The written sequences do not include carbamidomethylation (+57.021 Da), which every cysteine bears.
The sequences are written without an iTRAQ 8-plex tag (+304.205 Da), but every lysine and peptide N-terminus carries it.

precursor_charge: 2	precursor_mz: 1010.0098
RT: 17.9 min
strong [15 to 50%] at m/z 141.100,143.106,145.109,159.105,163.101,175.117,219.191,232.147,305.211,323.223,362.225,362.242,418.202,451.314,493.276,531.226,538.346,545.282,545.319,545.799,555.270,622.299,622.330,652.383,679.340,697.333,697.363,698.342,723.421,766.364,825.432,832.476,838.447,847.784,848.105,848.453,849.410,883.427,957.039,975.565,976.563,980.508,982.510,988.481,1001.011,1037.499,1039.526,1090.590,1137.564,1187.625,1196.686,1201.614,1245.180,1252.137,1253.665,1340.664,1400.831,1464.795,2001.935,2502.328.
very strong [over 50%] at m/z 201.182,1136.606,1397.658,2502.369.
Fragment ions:
m/z 1136.61: b9+
m/z 622.33: b3+
m/z 1001.01: prec-H2O++
m/z 418.20: y4+
m/z 980.51: b7+
m/z 883.43: y8+
m/z 1039.53: y10+
m/z 1340.66: y13+
m/z 766.36: b5+
m/z 305.21: whole tag
m/z 555.27: y5+
m/z 175.12: y1+
m/z 849.41: b6-H2O+
m/z 493.28: b2+
m/z 679.34: b4+
m/z 697.33: y7+
Rank 1: GMEGSTLGVWAAHGEGR (99%)
Modifications: only the fixed ones | Chemical formula: C79[13C]7H135N26[15N]O27S | Theoretical neutral mass: 2017.9947 Da | Precursor error: +5.1 ppm | Backbone bonds with an ion: 10 of 16 | Observed mass: 2018.005 Da

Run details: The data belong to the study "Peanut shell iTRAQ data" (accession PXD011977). The sample is from Arachis hypogaea. iTRAQ-labelled peptides pooled, fractionated by high-pH (pH 9.8) reversed-phase HPLC on a Prominence system, fractions analysed on a TripleTOF 5600. Recorded for this sample: run type: fraction series; material: shell; extract: high-pH reversed-phase peptide fraction; itraq channels: mixed treatment conditions. Enzymatic digestion was performed using trypsin. Data acquired on TripleTOF 5600.